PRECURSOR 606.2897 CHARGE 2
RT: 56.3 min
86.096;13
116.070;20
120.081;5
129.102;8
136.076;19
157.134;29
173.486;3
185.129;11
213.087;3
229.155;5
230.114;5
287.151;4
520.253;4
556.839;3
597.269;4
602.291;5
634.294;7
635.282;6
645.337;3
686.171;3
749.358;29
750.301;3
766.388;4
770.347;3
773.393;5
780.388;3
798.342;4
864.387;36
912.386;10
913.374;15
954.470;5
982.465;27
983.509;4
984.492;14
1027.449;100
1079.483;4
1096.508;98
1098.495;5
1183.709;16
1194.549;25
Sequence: ALYDFRSENP
Reliability: high, 99%
Other contenders: nothing close
PTMs: none
Precursor mass error: +2.5 ppm
Intensity explained: 73%
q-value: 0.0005
Protein's organism: Homo sapiens
Order taken from the database: A1-L2, S7-E8
Peak assignments: 1027.449 [y8], 1096.508 [b9], 864.387 [y7], 157.134 [a2], 749.358 [y6], 982.465 [b8], 116.070 [y1], 136.076 [imm(Y)], 86.096 [imm(L/I)], 185.129 [b2], 120.081 [imm(F)], 602.291 [y5], 954.470 [a8], 230.114 [y2], 520.253 [int. FRSE], 1079.483 [b9-NH3], 766.388 [b6], 213.087 [y2-NH3]

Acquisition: This one is from Homo sapiens. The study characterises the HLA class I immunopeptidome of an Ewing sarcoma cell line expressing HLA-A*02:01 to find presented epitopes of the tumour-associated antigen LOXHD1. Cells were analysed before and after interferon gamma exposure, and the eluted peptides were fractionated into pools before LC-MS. Conditions of this sample: run type: fraction series; strain: SK-N-MC expressing HLA-A*02:01; material: cells; health: Ewing sarcoma; treatment: untreated; extract: HLA class I peptides (bb7.2 immunoprecipitation); fraction: 8. Prep note: protease digestion skipped. Spectrometer: Orbitrap Fusion.